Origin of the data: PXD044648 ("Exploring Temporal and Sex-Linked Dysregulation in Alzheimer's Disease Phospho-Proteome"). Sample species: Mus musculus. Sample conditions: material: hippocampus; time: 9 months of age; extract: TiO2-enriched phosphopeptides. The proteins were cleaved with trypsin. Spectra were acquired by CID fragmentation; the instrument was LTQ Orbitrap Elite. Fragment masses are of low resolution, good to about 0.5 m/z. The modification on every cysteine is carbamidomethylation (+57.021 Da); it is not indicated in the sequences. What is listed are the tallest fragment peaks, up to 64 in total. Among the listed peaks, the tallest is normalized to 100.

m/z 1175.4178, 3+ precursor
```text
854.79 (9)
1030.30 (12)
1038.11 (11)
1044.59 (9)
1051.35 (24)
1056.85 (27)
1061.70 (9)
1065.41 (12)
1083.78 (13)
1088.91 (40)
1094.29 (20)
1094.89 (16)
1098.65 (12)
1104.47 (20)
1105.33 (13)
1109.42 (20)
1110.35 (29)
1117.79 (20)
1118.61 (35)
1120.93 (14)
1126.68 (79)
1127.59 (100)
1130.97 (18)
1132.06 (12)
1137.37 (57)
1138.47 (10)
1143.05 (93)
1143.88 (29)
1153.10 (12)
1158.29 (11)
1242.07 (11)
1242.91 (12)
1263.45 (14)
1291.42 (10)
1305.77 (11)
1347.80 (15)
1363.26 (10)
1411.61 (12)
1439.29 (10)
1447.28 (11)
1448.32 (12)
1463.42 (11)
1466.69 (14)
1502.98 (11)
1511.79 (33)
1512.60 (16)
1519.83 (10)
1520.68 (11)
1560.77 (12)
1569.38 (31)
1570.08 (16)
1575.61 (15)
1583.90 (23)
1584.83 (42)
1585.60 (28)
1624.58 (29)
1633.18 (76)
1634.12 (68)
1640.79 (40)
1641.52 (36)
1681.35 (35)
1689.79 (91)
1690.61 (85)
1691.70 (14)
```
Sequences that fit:
1. DDGDEEGLLT(ph)HS(ph)EEELEHSQDT(ph)DAEDGALQ (confidence 40%)
2. DDGDEEGLLTHS(ph)EEELEHS(ph)QDT(ph)DAEDGALQ (confidence 20%)
3. DDGDEEGLLT(ph)HSEEELEHS(ph)QDT(ph)DAEDGALQ (confidence 20%)
4. DDGDEEGLLT(ph)HS(ph)EEELEHS(ph)QDTDAEDGALQ (confidence 10%)
Positional isomers that this scan does not fully resolve.
Explained peaks for the first candidate:
- y15²⁺, 854.79
- b18²⁺, 1098.65
- y29³⁺, 1137.37
- p-H3PO4³⁺, 1143.05
- b21²⁺, 1263.45
- y21²⁺, 1291.42
- y22²⁺, 1347.80
- b23²⁺, 1411.61
- b24²⁺, 1447.28
- y13, 1466.69
- b25²⁺, 1511.79
- b26²⁺, 1569.38
- b28²⁺, 1633.18
- b29-H3PO4²⁺, 1640.79
- b29²⁺, 1689.79